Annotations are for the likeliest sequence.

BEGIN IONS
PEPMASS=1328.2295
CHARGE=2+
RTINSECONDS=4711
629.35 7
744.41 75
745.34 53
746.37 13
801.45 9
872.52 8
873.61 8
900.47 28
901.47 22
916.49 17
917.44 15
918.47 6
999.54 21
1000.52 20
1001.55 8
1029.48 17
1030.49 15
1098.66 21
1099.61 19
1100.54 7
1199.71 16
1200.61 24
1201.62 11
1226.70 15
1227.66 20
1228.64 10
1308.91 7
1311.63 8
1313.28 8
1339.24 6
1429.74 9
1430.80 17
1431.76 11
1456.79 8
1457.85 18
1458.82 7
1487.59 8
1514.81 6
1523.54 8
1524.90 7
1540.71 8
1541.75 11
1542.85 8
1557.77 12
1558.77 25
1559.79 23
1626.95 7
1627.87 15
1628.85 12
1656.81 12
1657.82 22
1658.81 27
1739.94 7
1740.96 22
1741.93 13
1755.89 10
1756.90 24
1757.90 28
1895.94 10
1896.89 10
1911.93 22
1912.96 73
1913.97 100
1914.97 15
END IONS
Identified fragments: y8 916.49 | y9 1029.48 | y11 1199.71 | y13 1429.74 | y14 1557.77 | y15 1656.81 | y16 1755.89 | y18 1911.93 | b4 629.35 | b5 744.41 | b6 801.45 | b7 900.47 | b8 999.54 | b9 1098.66 | b10 1226.70 | b12 1456.79 | b14 1626.95 | b15 1739.94 | b11-NH3 1308.91 | a7 872.52
Candidates, best first:
  (tmt)-ATLNDGVVVQVMGLLSNNNQALR: 90%
Mods: a TMT 6/10/11-plex tag on the N-terminus; Elemental formula: C110[13C]4H196N33[15N]O36S; Precursor mass error: +2.5 ppm; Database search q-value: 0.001; Protein match: Ras GTPase-activating protein-binding protein 1 (G3BP1, Q13283); Residues: 84-106; Taxon: Homo sapiens; Precursor neutral mass: 2654.444 Da; Order not fixed by the main ion series: A1-N4, V11-M12, G13-L14, S16-R23

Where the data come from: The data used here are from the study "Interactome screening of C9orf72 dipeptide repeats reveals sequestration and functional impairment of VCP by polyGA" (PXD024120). Organism: Homo sapiens. Conditions of this sample: strain: HEK293T; material: cells; extract: streptavidin pull-down of biotinylated proteins; mixed conditions: BioID2 alone, BioID2-polyGP, -polyGA, -polyPA, -polyGR, -polyPR, pools. Digestion protease: trypsin. The instrument was Orbitrap Fusion Lumos, and the fragmentation method was CID. Low-resolution MS/MS; allow 0.5 m/z on fragment masses.